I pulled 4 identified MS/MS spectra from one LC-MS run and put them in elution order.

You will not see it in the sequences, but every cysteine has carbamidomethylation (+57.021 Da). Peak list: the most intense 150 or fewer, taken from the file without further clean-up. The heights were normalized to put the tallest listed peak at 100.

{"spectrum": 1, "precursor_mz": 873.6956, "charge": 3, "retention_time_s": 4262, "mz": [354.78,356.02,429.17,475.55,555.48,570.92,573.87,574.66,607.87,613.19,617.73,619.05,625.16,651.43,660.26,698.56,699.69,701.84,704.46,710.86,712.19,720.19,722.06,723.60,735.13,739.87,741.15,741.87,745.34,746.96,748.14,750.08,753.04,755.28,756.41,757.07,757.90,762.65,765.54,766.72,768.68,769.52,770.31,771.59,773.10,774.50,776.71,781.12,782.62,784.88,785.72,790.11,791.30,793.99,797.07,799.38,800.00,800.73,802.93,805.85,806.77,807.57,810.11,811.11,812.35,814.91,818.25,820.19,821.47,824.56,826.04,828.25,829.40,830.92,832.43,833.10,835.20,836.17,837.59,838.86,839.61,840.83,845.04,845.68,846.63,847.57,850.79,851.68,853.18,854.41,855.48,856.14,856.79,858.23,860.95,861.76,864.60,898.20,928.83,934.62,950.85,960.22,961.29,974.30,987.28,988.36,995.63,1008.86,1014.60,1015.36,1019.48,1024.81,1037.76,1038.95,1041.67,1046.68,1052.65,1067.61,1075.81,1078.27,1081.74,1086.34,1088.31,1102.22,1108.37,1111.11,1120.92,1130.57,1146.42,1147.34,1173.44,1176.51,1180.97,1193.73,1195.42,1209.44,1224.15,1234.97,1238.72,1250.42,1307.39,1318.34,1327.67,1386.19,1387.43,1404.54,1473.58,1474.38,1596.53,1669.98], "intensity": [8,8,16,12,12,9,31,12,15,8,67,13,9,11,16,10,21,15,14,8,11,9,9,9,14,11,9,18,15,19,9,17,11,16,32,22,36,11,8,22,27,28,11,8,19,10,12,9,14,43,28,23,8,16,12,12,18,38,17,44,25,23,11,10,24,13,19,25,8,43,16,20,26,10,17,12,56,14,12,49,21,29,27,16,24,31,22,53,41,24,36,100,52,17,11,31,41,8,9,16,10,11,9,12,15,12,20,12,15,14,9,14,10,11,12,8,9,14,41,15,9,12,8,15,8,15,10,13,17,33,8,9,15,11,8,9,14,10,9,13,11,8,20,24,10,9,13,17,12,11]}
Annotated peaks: 1146.42 is y11, 573.87 is y11^2, 617.73 is y12^2, 756.41 is y14^2, 1075.81 is y19^2, 1180.97 is y21^2, 356.02 is b3, 1108.37 is b9, 1473.58 is b12, 835.20 is b14^2
Suggested sequence: EEPICACTFDYSPVCGTDGQGQK
Estimated confidence: 90%
Protein: Kazal-like domain-containing protein (PIBRA_LOCUS6607, A0A9P0TH97); Stretches of unproven order: C5-F9, D10-Y11, P13-V14, C15-K23

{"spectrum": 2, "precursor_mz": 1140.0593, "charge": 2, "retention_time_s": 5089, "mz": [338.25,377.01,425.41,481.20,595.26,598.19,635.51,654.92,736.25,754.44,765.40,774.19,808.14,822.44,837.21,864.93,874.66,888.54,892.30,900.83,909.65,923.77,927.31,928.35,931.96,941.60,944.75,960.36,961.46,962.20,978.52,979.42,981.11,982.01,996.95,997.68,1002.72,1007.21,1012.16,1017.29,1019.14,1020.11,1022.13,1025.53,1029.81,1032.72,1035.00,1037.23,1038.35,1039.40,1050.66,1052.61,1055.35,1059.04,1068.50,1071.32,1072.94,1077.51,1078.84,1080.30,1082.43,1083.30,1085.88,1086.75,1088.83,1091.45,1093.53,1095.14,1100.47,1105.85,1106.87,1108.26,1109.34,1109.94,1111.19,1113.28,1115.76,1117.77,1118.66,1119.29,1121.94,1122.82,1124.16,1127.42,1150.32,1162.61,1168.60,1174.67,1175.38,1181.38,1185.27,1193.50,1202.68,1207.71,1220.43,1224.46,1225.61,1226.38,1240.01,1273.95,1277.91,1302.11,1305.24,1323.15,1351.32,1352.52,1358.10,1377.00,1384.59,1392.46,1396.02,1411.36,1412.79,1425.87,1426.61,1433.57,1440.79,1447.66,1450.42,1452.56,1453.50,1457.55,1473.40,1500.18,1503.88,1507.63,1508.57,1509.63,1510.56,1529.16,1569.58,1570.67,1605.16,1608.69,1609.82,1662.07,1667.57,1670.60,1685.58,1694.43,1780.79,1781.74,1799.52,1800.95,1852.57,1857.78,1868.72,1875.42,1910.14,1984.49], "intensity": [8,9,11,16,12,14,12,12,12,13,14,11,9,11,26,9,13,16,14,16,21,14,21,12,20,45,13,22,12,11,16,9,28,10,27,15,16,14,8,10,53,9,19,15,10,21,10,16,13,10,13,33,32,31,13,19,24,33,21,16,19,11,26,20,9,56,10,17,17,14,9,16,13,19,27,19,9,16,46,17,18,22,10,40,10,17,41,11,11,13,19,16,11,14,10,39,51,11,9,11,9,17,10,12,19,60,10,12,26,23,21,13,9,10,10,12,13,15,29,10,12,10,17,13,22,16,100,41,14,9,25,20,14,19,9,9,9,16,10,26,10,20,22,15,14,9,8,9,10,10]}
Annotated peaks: 837.21 is y7, 1080.30 is y9, 1224.46 is y11, 1352.52 is y12, 1508.57 is y14, 1781.74 is y17, 1019.14 is y20^2, 927.31 is b10, 1055.35 is b11, 1685.58 is b17, 1433.57 is y13-H2O, 481.20 is y4 or b5-NH3, 928.35 is b10 13C, 1509.63 is y14 13C
Suggested sequence: NQLAASSVGVQGSGWGWLGYNK
Estimated confidence: 98%
Stretches of unproven order: N1-Q2, L3-A5, S6-V8, G9-V10, G12-S13, G14-W15, G16-W17, L18-K22

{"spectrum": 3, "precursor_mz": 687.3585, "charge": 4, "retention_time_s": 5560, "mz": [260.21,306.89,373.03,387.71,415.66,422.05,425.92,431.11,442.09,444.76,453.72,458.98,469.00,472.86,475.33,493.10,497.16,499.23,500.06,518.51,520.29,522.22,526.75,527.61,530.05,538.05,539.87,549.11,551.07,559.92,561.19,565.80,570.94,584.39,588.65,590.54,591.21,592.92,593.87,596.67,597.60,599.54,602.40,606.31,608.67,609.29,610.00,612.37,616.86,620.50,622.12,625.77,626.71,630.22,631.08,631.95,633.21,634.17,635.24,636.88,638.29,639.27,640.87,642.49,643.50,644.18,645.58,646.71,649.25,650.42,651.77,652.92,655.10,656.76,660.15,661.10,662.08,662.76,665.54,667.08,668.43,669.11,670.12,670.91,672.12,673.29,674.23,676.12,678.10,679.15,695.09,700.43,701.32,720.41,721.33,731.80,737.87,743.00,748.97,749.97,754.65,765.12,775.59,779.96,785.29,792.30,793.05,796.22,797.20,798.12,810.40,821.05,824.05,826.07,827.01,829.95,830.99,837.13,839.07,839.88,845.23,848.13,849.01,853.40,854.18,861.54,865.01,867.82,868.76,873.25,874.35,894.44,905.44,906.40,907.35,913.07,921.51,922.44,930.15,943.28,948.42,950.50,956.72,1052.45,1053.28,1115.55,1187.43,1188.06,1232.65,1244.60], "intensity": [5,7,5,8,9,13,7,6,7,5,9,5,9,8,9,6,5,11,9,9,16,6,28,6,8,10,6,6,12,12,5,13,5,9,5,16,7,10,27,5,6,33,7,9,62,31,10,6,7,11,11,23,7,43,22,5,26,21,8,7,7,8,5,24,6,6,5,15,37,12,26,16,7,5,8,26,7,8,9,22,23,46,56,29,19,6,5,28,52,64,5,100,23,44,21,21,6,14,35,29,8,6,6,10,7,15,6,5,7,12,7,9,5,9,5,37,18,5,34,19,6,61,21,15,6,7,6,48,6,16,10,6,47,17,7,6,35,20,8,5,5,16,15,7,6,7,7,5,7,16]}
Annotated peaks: 260.21 is y2, 520.29 is y4, 649.25 is y5, 720.41 is y6, 905.44 is y8, 1052.45 is y9, 630.22 is b6, 748.97 is b13^2, 848.13 is b15^2, 921.51 is b16^2, 829.95 is b22^3, 839.07 is b15-H2O^2, 631.08 is b6 13C, 650.42 is y5 13C, 721.33 is y6 13C, 906.40 is y8 13C, 1053.28 is y9 13C
Suggested sequence: AVTDKDPSKLFYMPTFGQAEFLLK
Estimated confidence: 99%
Protein: Uncharacterized protein (PMACD_LOCUS13972, A0A821WW90); Stretches of unproven order: A1-D6, P7-M13, P14-T15, G17-Q18, F21-L22, L23-K24

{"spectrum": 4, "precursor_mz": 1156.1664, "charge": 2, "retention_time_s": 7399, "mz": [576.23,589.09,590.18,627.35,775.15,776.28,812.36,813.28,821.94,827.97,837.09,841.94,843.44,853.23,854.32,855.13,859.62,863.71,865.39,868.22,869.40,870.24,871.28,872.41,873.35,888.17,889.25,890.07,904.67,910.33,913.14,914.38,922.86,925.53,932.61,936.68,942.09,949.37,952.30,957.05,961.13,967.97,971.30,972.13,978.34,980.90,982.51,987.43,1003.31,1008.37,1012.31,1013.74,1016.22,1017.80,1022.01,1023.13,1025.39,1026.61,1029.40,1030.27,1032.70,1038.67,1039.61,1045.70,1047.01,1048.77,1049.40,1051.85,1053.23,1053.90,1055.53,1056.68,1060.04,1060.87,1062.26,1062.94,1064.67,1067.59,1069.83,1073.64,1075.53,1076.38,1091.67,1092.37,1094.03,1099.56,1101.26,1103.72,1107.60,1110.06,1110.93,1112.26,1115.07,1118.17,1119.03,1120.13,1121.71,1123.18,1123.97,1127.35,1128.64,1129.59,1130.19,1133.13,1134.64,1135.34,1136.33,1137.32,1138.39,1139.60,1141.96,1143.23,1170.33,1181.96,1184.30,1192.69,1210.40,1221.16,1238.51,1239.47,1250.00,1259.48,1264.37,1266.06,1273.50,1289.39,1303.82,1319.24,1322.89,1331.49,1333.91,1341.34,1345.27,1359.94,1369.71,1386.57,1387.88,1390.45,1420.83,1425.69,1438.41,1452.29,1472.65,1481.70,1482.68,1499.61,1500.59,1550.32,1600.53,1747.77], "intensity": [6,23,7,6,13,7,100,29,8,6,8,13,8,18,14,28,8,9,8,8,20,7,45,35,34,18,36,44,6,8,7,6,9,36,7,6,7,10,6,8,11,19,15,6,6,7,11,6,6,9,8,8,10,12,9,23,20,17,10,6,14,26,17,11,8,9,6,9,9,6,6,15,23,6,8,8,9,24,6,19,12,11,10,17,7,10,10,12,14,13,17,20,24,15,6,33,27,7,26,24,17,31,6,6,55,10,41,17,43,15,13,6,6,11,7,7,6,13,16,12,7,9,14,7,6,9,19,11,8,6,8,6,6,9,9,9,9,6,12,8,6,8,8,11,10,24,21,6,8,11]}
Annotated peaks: 812.36 is y8, 925.53 is y9, 1038.67 is y10, 1238.51 is y12, 843.44 is y16^2, 1073.64 is b11, 1273.50 is b13, 1386.57 is b14, 1499.61 is b15, 1055.53 is b11-H2O, 1369.71 is b14-NH3, 1481.70 is b15-H2O, 813.28 is y8 13C, 1039.61 is y10 13C, 1239.47 is y12 13C
Suggested sequence: VAAATLVQGYVAELLPSVLAGLR
Estimated confidence: 90%
Stretches of unproven order: V1-V7, Q8-V11, A12-E13, P16-R23

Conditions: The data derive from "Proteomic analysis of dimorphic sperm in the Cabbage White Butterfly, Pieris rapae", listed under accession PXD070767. Derived from Pieris rapae rapae. The study characterizes the sperm proteome of the Cabbage White butterfly, comparing fertilizing eupyrene sperm with anucleate apyrene sperm. Sperm morphs were separated by panning from wild-caught adult males, pooled three males per biological replicate (six per morph), and analyzed label-free with technical replicates. The sample: health: wild-caught adult male. The digest was prepared with trypsin. MS/MS on Orbitrap Fusion Lumos, fragmentation by CID. Fragment m/z values are accurate only to about 0.5.